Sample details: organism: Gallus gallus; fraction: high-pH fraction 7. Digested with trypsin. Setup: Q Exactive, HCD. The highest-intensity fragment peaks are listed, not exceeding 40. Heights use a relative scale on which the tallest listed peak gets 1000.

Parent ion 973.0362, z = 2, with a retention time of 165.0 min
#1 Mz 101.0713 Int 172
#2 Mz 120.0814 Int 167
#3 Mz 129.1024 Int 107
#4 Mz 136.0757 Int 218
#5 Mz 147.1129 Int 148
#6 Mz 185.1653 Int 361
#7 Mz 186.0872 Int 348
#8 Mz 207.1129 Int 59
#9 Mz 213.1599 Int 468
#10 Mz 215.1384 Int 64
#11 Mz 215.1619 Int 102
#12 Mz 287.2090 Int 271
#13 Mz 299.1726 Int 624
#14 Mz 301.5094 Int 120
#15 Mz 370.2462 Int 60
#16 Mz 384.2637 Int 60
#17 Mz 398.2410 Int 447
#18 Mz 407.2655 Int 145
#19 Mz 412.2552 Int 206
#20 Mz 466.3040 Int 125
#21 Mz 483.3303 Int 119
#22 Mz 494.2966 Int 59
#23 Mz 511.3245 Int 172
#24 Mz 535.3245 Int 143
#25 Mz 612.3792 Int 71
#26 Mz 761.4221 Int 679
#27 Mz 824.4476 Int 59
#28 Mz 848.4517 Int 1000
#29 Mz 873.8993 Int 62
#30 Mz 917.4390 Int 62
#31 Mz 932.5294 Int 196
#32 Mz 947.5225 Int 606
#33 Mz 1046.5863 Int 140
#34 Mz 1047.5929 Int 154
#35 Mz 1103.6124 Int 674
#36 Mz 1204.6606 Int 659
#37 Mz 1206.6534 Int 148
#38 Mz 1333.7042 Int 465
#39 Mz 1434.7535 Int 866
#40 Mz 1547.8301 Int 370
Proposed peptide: VLGQLTETGVVSPEQFIK, very strong, 99%
Modifications: none | Calculated mass: 1944.0568 Da | Error: +0.5 ppm | Matched intensity: 87% | Backbone bonds with an ion: 13 of 17 | Protein match: Glucosamine 6-phosphate N-acetyltransferase (GNPNAT1, A0A8V0ZBU4) | Measured neutral mass: 1944.058 Da
Peak annotations: 147.1129 y1, 407.2655 y3, 535.3245 y4, 761.4221 y6, 848.4517 y7, 947.5225 y8, 1046.5863 y9, 1103.6124 y10, 1204.6606 y11, 1333.7042 y12, 1434.7535 y13, 1547.8301 y14, 213.1599 b2, 398.2410 b4, 511.3245 b5, 612.3792 b6, 129.1024 y1-H2O, 494.2966 b5-NH3, 824.4476 b8-H2O, 185.1653 a2, 370.2462 a4, 483.3303 a5, 186.0872 int. GQ, 215.1384 int. LT, 299.1726 int. LGQ, 412.2552 int. LGQL, 101.0713 immonium Q, 120.0814 immonium F, 1047.5929 y9 iso1